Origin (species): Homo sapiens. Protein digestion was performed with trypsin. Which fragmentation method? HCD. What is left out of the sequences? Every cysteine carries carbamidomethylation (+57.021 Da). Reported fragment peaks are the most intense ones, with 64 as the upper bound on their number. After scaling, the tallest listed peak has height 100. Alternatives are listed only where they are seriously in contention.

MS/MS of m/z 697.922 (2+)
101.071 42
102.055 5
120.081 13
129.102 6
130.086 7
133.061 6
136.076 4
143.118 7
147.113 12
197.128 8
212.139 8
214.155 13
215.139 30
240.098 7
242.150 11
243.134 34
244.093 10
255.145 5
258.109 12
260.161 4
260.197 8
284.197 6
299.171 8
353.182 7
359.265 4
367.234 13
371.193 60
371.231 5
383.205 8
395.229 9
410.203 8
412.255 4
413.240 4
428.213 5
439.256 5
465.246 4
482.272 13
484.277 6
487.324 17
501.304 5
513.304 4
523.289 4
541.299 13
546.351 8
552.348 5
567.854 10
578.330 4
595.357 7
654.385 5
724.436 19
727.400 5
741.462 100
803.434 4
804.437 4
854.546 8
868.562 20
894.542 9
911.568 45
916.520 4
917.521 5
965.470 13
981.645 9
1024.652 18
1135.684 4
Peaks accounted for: 741.46 -> y6+; 371.19 -> b3+; 911.57 -> y8+; 101.07 -> immonium Q; 243.13 -> b2+; 215.14 -> a2+; 724.44 -> y6-NH3+; 1024.65 -> y9+; 214.16 -> int. QL-CO; 541.30 -> b5+; 482.27 -> int. PRQ[+0.9840]V; 147.11 -> y1+; 258.11 -> int. EQ; 242.15 -> int. QL; 894.54 -> y8-NH3+; 383.21 -> int. PRQ[+0.9840]; 854.55 -> y7+; 260.20 -> y2+; 299.17 -> int. QLG; 595.36 -> int. PRQ[+0.9840]VL; 353.18 -> b3-H2O+; 240.10 -> int. EQ-H2O; 130.09 -> y1-NH3+; 129.10 -> y1-H2O+; 284.20 -> int. LGI; 484.28 -> b4+; 371.23 -> y6++; 654.39 -> b6+; 428.21 -> int. EQLG; 102.06 -> immonium E; 1135.68 -> y10-NH3+; 412.26 -> int. QLGI; 523.29 -> b5-H2O+; 513.30 -> a5+; 359.27 -> y3+
Top candidate: LEQLGIPRQ[+0.9840]VLK 0.75 or LEQLGIPR[+0.9840]QVLK 0.25
The fragments leave the site open.
From protein: Rho GTPase-activating protein 1 (ARHGAP1, Q07960)
Species: Homo sapiens
Neutral mass: 1393.829 Da